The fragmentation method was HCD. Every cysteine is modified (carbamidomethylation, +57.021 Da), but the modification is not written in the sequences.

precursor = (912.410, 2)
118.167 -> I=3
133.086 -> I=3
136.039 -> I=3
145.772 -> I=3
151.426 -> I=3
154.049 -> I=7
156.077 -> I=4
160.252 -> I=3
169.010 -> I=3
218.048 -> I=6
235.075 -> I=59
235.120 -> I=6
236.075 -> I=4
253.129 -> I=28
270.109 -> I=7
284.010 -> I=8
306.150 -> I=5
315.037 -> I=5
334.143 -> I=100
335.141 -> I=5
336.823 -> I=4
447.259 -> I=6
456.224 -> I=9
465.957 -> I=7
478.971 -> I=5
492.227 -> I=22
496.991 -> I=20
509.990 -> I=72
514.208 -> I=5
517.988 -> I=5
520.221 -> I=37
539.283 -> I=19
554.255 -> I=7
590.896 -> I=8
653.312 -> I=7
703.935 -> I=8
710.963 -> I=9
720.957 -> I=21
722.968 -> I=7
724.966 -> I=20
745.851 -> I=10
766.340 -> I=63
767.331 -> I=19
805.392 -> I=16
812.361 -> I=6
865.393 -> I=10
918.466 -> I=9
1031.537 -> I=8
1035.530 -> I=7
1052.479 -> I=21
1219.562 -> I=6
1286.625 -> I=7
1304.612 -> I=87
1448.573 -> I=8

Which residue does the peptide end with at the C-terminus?
H, histidine.

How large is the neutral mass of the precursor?
M = (m/z − 1.00728) × 2 = 1822.805 Da.

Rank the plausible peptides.
* SM[Oxidation]VWPGDGLVPDTAEPH, probability 90%

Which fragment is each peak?
y1 (156.077) | y2 (253.129) | y5 (554.255) | y7 (766.340) | y8 (865.393) | y13 (1304.612) | y14²⁺ (745.851) | b2 (235.075) | b3 (334.143) | b4 (520.221) | y2-H2O (235.120) | b4-CH4SO (456.224) | a3 (306.150) | a4 (492.227) | int PGD (270.109) | int PGDGLV (539.283)

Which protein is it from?
ARF GTPase-activating protein GIT2 (GIT2, Q14161), residues 614 to 630.

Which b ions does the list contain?
b2, b3 and b4.

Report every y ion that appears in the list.
y1, y2, y5, y7, y8, y13 and y14.